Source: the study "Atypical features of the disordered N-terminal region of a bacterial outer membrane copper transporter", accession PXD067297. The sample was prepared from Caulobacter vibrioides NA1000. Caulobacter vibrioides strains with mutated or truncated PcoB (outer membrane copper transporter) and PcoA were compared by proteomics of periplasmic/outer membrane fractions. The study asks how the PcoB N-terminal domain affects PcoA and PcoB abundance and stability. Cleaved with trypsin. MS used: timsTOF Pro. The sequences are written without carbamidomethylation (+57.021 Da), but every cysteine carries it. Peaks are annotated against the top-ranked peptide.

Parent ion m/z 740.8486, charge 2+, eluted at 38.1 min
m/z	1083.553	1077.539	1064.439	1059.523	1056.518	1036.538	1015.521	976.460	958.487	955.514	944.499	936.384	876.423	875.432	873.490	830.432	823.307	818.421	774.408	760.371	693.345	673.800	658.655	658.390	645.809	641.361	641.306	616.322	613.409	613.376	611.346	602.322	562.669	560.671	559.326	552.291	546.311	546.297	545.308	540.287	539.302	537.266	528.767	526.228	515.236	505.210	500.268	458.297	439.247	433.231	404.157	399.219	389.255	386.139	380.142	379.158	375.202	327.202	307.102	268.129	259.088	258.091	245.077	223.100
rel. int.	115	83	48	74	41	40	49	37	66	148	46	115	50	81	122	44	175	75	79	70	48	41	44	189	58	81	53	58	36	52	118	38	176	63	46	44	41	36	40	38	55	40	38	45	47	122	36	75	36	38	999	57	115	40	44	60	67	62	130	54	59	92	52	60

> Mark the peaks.
int. PC (258.09); y2 (307.10); int. FVQ (375.20); y3 (404.16); y4 (505.21); b5 (545.31); b6-NH3 (641.36); b6 (658.39); b7 (818.42); y7 (823.31); b8 (875.43); y8 (936.38); b9-H2O (958.49); b10-H2O (1059.52); y9 (1064.44); b10 (1077.54)

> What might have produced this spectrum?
{"VAFVQLCGTTPCQ": "very strong"}

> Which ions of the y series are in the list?
y2, y3, y4, y7, y8 and y9.